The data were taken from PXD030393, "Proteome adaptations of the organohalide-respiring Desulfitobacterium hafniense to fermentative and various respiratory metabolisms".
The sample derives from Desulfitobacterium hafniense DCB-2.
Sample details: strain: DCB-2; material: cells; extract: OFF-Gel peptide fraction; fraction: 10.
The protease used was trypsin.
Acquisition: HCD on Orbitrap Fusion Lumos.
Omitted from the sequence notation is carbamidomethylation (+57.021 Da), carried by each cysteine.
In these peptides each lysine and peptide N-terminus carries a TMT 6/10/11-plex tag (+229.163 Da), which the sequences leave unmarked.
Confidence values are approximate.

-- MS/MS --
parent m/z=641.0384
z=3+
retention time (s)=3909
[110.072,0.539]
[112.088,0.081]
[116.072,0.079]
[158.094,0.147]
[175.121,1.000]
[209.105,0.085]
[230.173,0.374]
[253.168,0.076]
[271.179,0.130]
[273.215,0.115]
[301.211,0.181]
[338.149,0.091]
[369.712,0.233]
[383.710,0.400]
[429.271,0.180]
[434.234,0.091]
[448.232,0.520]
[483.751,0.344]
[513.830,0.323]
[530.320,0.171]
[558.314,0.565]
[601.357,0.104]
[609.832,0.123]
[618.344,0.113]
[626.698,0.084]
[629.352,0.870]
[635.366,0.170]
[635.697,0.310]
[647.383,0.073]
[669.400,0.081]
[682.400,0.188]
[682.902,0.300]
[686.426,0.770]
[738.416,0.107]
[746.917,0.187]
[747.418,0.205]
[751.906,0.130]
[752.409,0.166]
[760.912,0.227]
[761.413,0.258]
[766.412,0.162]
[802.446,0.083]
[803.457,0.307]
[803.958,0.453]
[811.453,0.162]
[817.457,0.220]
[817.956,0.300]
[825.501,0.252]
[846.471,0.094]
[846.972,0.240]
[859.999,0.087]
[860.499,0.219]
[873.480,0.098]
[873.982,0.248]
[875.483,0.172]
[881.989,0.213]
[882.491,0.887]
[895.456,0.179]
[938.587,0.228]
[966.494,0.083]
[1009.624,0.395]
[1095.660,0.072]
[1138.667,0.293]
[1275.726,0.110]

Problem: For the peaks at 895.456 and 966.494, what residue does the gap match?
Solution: The spacing comes out at 71.038. That corresponds to alanine (A), residue mass 71.037.

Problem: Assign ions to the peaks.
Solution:
175.12 → y1
686.43 → y6
513.83 → y9²⁺
682.40 → y12²⁺
746.92 → y13²⁺
301.21 → b1
429.27 → b2
558.31 → b3
629.35 → b4
766.41 → b5
383.71 → b5²⁺
895.46 → b6
448.23 → b6²⁺
966.49 → b7
483.75 → b7²⁺
618.34 → b9²⁺
760.91 → b12²⁺
817.46 → b13²⁺
158.09 → y1-NH3
271.18 → y2-NH3
669.40 → y6-NH3
825.50 → y7-NH3
938.59 → y8-NH3
1009.62 → y9-NH3
1138.67 → y10-NH3
1275.73 → y11-NH3
738.42 → y13-NH3²⁺
802.45 → y14-NH3²⁺
609.83 → b9-NH3²⁺
751.91 → b12-H2O²⁺
273.22 → a1
530.32 → a3
601.36 → a4
635.37 → prec-NH3³⁺
209.11 → internal-AH
338.15 → internal-EAH
110.07 → immonium H
112.09 → immonium R-NH3
230.17 → cleaved tag
635.70 → prec-NH3³⁺ isotope
682.90 → y12²⁺ isotope
747.42 → y13²⁺ isotope
752.41 → b12-H2O²⁺ isotope
761.41 → b12²⁺ isotope
817.96 → b13²⁺ isotope

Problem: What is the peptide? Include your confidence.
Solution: AQEAHEAIRPTSILR [99%]

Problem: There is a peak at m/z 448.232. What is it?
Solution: m/z 448.232 is identified as b6²⁺, representing the first 6 residues (AQEAHE), charge 2+.

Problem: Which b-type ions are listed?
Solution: b1, b2, b3, b4, b5, b6, b7, b9, b12 and b13.

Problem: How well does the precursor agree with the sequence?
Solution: The mass error is +9.9 ppm, as the calculated m/z is 641.0321.

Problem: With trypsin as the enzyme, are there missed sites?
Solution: There are none.